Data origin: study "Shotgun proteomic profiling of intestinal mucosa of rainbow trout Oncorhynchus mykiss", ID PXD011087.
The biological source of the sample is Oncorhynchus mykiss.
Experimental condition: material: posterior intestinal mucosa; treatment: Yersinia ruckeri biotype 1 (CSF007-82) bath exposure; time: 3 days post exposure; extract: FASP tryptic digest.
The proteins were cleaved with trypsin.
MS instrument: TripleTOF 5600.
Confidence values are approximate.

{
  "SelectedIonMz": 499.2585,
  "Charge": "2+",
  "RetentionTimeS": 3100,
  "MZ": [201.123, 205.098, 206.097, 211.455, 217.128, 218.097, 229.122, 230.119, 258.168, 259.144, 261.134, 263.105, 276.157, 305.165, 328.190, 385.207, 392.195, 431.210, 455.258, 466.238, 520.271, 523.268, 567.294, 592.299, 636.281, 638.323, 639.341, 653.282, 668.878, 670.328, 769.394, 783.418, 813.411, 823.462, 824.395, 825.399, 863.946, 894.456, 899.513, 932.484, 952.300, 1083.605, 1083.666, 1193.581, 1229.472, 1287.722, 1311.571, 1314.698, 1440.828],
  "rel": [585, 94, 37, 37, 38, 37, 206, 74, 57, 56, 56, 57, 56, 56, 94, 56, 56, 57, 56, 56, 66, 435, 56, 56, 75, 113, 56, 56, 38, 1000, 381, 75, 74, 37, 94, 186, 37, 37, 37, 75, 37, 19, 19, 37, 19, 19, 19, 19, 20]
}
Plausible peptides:
* DLVFGQYR	0.95
Chemical formula: C46H68N12O13
Calculated monoisotopic mass: 996.5029 Da
Mass error: -0.4 ppm
Intensity explained: 58%
Cleavages seen: 4 of 7
Identified fragments:
y5	670.328
a2	201.123
y4	523.268
y6	769.394
b2	229.122
b3	328.190
int FG	205.098
y6^2	385.207
y3	466.238